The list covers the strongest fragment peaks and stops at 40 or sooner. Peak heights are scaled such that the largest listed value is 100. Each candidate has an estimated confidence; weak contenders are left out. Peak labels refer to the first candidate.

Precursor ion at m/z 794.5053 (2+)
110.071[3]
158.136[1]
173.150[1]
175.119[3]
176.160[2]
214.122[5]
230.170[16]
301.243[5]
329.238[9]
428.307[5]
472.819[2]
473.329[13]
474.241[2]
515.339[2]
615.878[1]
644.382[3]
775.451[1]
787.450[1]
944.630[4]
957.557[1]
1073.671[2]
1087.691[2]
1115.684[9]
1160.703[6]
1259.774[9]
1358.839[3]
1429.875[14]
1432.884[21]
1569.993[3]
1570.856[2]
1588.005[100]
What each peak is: 1588.005: precursor; 230.170: intact tag; 473.329: y2; 329.238: b1; 1259.774: y8; 1115.684: b7; 1160.703: y7; 301.243: a1; 428.307: b2; 944.630: y5; 644.382: b4; 515.339: b3; 472.819: y5 2+; 1087.691: a7; 1073.671: y6
Plausible peptides: {"(tmt)-VVSEGGK(tmt)PK(tmt)": "secure"}
Calculated mass: 1586.9964 Da | Intensity explained: 75% | Backbone bonds with an ion: 5 of 8 | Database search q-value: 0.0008 | Order not fixed by the main ion series: G5-K7, P8-K9

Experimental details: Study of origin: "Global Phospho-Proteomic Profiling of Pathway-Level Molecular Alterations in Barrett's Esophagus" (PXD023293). Origin (species): Homo sapiens. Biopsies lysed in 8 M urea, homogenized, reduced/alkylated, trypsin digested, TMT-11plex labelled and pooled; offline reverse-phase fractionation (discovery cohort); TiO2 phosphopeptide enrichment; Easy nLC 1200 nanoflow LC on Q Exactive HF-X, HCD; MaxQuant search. Sample details: material: esophageal biopsy; multiplexed: Barrett's esophagus, paired adjacent normal and non-Barrett's control biopsies. Peptides were generated by digestion with trypsin. Run on Q Exactive HF-X. Peaks come from MaxQuant's processed lists, in which most multiply charged fragments are given as 1+.